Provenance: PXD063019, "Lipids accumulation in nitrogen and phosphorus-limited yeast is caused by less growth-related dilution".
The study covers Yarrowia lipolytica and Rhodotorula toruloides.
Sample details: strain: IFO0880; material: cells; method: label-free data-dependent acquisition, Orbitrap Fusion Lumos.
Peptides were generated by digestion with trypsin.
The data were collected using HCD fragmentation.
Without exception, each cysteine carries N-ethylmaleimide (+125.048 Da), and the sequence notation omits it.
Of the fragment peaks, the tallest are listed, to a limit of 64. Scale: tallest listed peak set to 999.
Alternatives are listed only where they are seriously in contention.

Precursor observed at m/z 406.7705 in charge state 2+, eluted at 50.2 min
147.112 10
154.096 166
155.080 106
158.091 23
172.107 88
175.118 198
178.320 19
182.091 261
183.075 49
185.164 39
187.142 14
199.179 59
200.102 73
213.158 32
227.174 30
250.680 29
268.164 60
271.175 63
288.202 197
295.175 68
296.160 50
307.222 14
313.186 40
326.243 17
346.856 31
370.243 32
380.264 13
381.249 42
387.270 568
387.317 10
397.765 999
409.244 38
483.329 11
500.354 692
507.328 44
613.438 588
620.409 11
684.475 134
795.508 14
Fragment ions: 158.09 y1-NH3, 172.11 a2, 175.12 y1, 182.09 b2-H2O, 183.08 b2-NH3, 185.16 int IV-CO, 199.18 int II-CO, 200.10 b2, 213.16 int IV, 227.17 int II, 250.68 y4++, 271.18 y2-NH3, 288.20 y2, 295.18 b3-H2O, 296.16 b3-NH3, 307.22 y5++, 313.19 b3, 326.24 int IIV, 370.24 y3-NH3, 387.27 y3, 397.77 precursor-H2O++, 409.24 b4-NH3, 483.33 y4-NH3, 500.35 y4, 507.33 b5-H2O, 613.44 y5, 620.41 b6-H2O, 684.48 y6
Best hit: QAIIVLR, probability 0.99
Explained intensity: 90% | Observed mass: 811.526 Da